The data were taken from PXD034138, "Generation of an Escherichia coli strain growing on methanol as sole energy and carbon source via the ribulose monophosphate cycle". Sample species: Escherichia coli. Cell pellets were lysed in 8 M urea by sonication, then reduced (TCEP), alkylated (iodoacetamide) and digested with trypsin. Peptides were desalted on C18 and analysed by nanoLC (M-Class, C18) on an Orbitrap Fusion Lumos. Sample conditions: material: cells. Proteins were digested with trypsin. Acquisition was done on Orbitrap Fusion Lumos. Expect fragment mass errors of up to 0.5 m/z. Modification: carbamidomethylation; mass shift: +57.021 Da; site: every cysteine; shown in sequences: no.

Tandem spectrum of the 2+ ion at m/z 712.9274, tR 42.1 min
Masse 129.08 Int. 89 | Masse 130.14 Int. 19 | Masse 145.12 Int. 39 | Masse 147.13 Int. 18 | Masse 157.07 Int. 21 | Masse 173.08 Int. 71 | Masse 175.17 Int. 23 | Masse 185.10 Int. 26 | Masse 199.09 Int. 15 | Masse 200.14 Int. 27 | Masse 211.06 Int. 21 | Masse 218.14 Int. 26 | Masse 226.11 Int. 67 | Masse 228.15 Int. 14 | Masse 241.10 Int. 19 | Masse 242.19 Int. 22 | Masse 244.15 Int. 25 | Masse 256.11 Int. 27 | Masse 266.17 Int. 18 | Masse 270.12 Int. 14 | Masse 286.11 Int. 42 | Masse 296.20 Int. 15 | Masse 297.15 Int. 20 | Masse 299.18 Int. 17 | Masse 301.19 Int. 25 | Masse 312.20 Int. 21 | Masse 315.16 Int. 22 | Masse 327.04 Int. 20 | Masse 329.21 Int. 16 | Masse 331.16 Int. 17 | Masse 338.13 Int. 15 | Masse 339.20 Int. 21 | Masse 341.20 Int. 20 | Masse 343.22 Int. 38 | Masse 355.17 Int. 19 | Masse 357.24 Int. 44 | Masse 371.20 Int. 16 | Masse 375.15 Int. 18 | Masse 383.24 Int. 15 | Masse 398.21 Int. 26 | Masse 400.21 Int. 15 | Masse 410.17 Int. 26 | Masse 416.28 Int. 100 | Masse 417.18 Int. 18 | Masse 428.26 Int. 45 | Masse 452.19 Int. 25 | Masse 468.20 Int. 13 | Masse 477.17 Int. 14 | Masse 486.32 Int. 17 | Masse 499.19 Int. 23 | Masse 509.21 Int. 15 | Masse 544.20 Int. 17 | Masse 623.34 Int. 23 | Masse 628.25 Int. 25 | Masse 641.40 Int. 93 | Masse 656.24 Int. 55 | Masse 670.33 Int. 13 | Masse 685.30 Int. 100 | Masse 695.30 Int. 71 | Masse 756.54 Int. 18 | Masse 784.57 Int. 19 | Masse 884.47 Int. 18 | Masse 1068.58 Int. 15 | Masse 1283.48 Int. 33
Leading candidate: TALAALKDPKPTAK
Estimated probability: 99%
Close rivals: none in contention
Modifications: none
Molecular formula: C64H113N17O19
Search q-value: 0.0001
Species: Escherichia coli
Measured neutral mass: 1423.840 Da
Explained peaks: y1 = 147.13; y2 = 218.14; y4 = 416.28; y5 = 544.20; y6 = 641.40; y8 = 884.47; y10 = 1068.58; b2 = 173.08; b3 = 286.11; b4 = 357.24; b5 = 428.26; b8 = 784.57; y1-H2O = 129.08; y2-H2O = 200.14; y3-H2O = 301.19; y4-H2O = 398.21; b4-H2O = 339.20; b5-H2O = 410.17; a2 = 145.12; a4 = 329.21; a5 = 400.21; y4 isotope = 417.18